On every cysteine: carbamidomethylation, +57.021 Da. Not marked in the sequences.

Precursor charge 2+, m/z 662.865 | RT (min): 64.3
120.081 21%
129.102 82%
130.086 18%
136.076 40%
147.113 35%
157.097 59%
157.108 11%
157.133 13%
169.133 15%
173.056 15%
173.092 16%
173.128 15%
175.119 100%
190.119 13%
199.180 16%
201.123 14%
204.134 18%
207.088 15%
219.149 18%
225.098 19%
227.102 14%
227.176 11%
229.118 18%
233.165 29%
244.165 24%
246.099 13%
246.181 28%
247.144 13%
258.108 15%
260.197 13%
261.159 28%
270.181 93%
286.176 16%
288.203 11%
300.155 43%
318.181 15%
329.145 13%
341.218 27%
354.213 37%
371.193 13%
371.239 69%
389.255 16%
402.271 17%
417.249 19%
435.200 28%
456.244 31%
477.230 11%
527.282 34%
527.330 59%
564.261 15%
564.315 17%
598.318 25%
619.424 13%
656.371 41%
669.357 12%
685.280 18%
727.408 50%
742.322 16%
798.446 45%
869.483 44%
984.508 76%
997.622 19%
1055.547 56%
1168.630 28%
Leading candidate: [Carbamyl]-ILADAAAEGVPVR
Estimated confidence: 0.99
Modified residues: carbamylation on the N-terminus
Formula: C57H97N17O19
Theoretical neutral mass: 1323.7147 Da
Matched intensity: 59%
Protein match: Protein YIF1B (YIF1B, Q5BJH7)
Protein's organism: Homo sapiens
Observed mass: 1323.715 Da
Interpreted peaks:
- y1, 175.119
- b2, 270.181
- a1, 129.102
- y10, 984.508
- y3, 371.239
- b1, 157.097
- y5, 527.330
- y11, 1055.547
- y7, 727.408
- y8, 798.446
- y9, 869.483
- internal LAD, 300.155
- y6, 656.371
- y3-NH3, 354.213
- b5, 527.282
- b4, 456.244
- y12, 1168.630
- b3, 341.218
- b6, 598.318
- internal ADA, 258.108
- internal ADAA, 329.145
- internal LADA, 371.193
- b7, 669.357
- y1-H2O, 157.108

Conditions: Biological source: Homo sapiens. Experimental condition: clinical group: histologically normal; time: adult; material: CD4+ T cells; extract: basic reversed-phase peptide fractionation; method: basic reversed-phase fractionation, LTQ Orbitrap Elite; fraction: 05. Proteins were digested with trypsin. Fragmentation type: HCD.